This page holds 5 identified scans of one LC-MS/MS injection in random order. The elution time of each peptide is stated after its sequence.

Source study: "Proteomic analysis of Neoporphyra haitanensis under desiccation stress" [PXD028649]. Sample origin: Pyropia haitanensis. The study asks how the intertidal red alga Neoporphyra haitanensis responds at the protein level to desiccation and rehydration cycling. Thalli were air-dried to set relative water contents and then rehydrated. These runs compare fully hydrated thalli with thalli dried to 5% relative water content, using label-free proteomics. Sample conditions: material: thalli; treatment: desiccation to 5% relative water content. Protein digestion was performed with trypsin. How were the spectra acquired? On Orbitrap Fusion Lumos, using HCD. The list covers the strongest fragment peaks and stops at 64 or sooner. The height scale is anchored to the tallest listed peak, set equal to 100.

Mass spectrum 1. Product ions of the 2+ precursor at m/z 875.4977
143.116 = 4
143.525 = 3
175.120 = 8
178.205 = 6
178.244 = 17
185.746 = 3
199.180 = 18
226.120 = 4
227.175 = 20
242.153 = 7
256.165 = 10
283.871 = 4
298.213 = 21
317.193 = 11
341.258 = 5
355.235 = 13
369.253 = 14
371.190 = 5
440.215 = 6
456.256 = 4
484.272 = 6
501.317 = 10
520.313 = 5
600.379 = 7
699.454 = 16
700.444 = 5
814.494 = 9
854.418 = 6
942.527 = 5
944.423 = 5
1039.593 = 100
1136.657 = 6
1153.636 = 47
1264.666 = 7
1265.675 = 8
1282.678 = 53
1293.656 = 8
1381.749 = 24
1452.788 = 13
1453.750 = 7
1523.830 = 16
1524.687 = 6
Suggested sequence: IIAAVENPQDVVAIAAR (prob. 99%)
Matched peaks:
* 175.120 = y1
* 317.193 = y3
* 501.317 = y5
* 600.379 = y6
* 699.454 = y7
* 942.527 = y9
* 1039.593 = y10
* 1153.636 = y11
* 1282.678 = y12
* 1381.749 = y13
* 1452.788 = y14
* 1523.830 = y15
* 227.175 = b2
* 298.213 = b3
* 369.253 = b4
* 1264.666 = y12-H2O
* 199.180 = a2
* 341.258 = a4
* 226.120 = int. PQ
* 242.153 = int. AAV
* 256.165 = int. IAA
* 355.235 = int. IAAV
* 440.215 = int. VENP
* 1265.675 = y12-H2O+i
Retention time: 46.2 min

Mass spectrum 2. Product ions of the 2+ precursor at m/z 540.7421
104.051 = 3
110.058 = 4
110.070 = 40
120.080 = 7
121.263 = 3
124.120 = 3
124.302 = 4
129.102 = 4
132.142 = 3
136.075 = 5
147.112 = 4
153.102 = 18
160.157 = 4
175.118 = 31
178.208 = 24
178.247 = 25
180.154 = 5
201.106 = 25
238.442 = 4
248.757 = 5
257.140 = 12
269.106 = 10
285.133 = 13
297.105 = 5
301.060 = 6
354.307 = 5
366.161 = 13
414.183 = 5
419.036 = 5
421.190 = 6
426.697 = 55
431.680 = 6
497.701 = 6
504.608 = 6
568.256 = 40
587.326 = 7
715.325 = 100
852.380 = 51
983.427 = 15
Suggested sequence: PMHFFMDR (prob. 99%)
Matched peaks:
* 175.118 = y1
* 421.190 = y3
* 568.256 = y4
* 715.325 = y5
* 852.380 = y6
* 426.697 = y6^2
* 983.427 = y7
* 366.161 = b3
* 201.106 = a2
* 257.140 = int. HF-CO
* 269.106 = int. MH
* 285.133 = int. HF
* 104.051 = imm(M)
* 110.070 = imm(H)
* 120.080 = imm(F)
Retention time: 50.2 min

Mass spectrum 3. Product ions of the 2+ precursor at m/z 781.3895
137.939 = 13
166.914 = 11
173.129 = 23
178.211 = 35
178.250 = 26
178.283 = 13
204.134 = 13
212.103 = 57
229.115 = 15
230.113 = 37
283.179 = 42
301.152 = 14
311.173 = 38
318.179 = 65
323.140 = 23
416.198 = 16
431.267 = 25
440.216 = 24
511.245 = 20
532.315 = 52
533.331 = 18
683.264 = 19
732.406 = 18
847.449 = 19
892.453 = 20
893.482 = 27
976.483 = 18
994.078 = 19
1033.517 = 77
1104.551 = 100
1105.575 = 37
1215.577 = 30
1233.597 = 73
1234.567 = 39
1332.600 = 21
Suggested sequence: AGTVEAGEDSITINGK (prob. 99%)
Matched peaks:
* 204.134 = y2
* 318.179 = y3
* 431.267 = y4
* 532.315 = y5
* 847.449 = y8
* 976.483 = y9
* 1033.517 = y10
* 1104.551 = y11
* 1233.597 = y12
* 230.113 = b3
* 301.152 = y3-NH3
* 1215.577 = y12-H2O
* 212.103 = b3-H2O
* 311.173 = b4-H2O
* 440.216 = b5-H2O
* 511.245 = b6-H2O
Retention time: 21.7 min

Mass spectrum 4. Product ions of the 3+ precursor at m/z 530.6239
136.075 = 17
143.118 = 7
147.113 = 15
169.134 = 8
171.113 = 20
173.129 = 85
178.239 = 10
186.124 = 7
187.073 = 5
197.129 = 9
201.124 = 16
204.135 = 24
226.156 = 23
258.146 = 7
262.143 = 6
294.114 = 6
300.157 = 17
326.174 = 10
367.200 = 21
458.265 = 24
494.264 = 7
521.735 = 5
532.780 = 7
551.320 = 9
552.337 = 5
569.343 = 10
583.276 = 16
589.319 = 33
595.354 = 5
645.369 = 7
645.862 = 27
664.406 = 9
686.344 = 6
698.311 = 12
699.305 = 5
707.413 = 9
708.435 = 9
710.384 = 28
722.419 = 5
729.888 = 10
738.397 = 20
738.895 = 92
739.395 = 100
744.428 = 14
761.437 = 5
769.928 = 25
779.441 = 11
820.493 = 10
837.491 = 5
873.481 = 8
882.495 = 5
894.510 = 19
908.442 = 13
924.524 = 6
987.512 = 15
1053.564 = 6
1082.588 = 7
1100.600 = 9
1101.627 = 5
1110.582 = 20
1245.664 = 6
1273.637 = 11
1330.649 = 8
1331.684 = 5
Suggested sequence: LGEILRPLN(deam)SEYGK (prob. 99%)
Matched peaks:
* 147.113 = y1
* 204.135 = y2
* 367.200 = y3
* 583.276 = y5
* 698.311 = y6
* 908.442 = y8
* 532.780 = y9^2
* 589.319 = y10^2
* 645.862 = y11^2
* 710.384 = y12^2
* 738.895 = y13^2
* 171.113 = b2
* 300.157 = b3
* 186.124 = y2-H2O
* 729.888 = y13-H2O^2
* 143.118 = a2
* 326.174 = int. PLN(deam)
* 136.075 = imm(Y)
* 739.395 = y13^2+i
Retention time: 33.7 min

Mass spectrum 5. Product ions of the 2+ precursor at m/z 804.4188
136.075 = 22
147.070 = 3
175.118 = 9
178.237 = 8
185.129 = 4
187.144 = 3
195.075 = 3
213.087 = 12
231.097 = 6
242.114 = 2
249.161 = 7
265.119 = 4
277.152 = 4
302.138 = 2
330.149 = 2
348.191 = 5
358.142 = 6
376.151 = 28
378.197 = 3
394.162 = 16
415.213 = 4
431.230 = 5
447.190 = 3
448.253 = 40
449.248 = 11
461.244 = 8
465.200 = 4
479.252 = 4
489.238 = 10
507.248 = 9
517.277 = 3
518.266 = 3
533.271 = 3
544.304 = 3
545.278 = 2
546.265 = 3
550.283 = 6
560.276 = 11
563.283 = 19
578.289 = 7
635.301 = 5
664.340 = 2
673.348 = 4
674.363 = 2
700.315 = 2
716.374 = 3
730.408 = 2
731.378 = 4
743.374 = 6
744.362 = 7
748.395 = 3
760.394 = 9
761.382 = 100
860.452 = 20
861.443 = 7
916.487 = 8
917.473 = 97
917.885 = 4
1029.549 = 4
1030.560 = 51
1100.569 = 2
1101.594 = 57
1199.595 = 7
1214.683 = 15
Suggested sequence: ETYIALGVPTN(deam)SSVR (prob. 99%)
Matched peaks:
* 175.118 = y1
* 448.253 = y4
* 563.283 = y5
* 761.382 = y7
* 860.452 = y8
* 917.473 = y9
* 1030.560 = y10
* 1101.594 = y11
* 1214.683 = y12
* 231.097 = b2
* 394.162 = b3
* 507.248 = b4
* 578.289 = b5
* 748.395 = b7
* 431.230 = y4-NH3
* 545.278 = y5-H2O
* 743.374 = y7-H2O
* 744.362 = y7-NH3
* 731.378 = y14-NH3^2
* 213.087 = b2-H2O
* 376.151 = b3-H2O
* 489.238 = b4-H2O
* 560.276 = b5-H2O
* 479.252 = a4
* 185.129 = int. IA
* 265.119 = int. TY
* 348.191 = int. YIA
* 136.075 = imm(Y)
Retention time: 40.3 min